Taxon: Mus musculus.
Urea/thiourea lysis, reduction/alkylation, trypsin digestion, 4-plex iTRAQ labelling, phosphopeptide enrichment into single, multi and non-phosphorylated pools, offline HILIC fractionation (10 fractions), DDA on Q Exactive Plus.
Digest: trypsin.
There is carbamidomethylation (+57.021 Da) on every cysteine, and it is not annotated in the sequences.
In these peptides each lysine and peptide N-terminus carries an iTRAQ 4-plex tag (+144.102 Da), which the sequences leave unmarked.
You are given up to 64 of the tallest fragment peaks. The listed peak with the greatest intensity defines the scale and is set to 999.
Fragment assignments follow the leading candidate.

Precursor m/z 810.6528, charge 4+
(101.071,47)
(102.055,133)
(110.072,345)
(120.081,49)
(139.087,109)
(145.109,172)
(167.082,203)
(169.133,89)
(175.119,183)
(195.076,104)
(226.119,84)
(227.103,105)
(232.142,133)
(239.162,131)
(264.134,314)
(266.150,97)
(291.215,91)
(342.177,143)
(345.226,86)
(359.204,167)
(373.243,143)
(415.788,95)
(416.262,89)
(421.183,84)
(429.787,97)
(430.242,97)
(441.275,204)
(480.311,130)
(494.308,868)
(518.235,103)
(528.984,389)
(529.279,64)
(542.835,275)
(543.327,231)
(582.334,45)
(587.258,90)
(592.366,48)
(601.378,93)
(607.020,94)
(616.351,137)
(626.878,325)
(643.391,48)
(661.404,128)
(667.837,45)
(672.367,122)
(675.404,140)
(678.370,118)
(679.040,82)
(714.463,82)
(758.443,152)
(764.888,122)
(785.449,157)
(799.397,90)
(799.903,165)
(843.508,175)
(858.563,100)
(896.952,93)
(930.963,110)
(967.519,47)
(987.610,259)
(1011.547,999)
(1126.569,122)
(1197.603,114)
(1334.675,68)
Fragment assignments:
y(1) +R	175.119
y(3) +PS	359.204
y(4) +A	430.242
y(5) +L	543.327
y(6) +E	672.367
y(7) +L	785.449
y(9) +PE	1011.547
y(10) +D	1126.569
y(11) +A	1197.603
y(12) +H	1334.675
y(12) 2+	667.837
y(14) 2+ +PP	764.888
b(1) +S	232.142
b(2) +L	345.226
b(3) +A	416.262
b(5) 2+ +GK	373.243
b(6) +L	858.563
b(6) 2+	429.787
b(7) +E	987.610
b(7) 2+	494.308
b(8) 2+ +P	542.835
b(9) 2+ +V	592.366
y(3)-NH3	342.177
y(15)-H3PO4 2+	799.397
b(10)-H3PO4 2+	626.878
b(11)-H3PO4 2+	675.404
int(EP)	227.103
int(PHAD)	421.183
int(PPHAD)	518.235
Imm-E	102.055
Imm-H	110.072
whole tag	145.109
y(15)-H3PO4 2+ isotope	799.903
Proposed sequence: SLAGKLEPVS[Phospho]PPS[Phospho]PPHADPELELAPSR
Est. probability: 0.99
Molecular formula: C132[13C]6H225N35[15N]2O48P2
Error: -3.1 ppm
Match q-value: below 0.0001
Taxon: Mus musculus
Precursor neutral mass: 3238.582 Da
Stretches of unproven order: G4-K5, S10-S13, P19-E20, P25-S26